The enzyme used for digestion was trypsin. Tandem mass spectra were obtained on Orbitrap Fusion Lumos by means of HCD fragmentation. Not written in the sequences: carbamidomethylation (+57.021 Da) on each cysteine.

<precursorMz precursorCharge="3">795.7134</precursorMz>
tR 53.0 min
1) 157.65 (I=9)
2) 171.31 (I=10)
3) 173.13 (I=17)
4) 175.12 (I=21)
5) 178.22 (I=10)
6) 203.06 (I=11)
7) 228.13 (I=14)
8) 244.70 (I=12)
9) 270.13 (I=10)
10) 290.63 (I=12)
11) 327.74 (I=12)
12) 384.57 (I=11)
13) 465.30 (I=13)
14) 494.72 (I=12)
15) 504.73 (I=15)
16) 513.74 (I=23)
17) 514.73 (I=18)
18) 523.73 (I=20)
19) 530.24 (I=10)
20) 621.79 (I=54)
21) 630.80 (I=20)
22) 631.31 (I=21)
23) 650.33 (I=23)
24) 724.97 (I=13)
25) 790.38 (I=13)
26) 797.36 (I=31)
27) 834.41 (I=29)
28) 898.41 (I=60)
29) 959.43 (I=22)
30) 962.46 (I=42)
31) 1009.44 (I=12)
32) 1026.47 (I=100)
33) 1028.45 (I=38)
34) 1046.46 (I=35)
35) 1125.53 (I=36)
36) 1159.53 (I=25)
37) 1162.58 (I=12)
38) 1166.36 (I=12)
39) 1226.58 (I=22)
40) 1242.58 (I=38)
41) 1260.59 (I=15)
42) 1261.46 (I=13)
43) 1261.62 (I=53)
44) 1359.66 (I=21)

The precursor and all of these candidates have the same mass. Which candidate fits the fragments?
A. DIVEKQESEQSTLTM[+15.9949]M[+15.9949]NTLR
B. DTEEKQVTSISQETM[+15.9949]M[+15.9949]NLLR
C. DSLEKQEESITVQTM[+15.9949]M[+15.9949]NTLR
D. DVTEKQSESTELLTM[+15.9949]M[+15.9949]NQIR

C, peptide DSLEKQEESITVQTM[+15.9949]M[+15.9949]NTLR.

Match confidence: 0.99
Fragment annotation: 175.12 y1, 203.06 b2, 228.13 internal VQ, 504.73 y8-H2O 2+, 513.74 y8 2+, 514.73 b9-H2O 2+, 523.73 b9 2+, 621.79 b11-H2O 2+, 630.80 b11 2+, 650.33 y5, 797.36 y6, 834.41 y7-CH4SO, 898.41 y7, 959.43 b8, 962.46 y16-NH3 2+, 1009.44 y8-NH3, 1026.47 y8, 1028.45 b9-H2O, 1046.46 b9, 1125.53 y9, 1159.53 b10, 1162.58 y10-CH4SO, 1226.58 y10, 1242.58 b11-H2O, 1260.59 b11, 1359.66 b12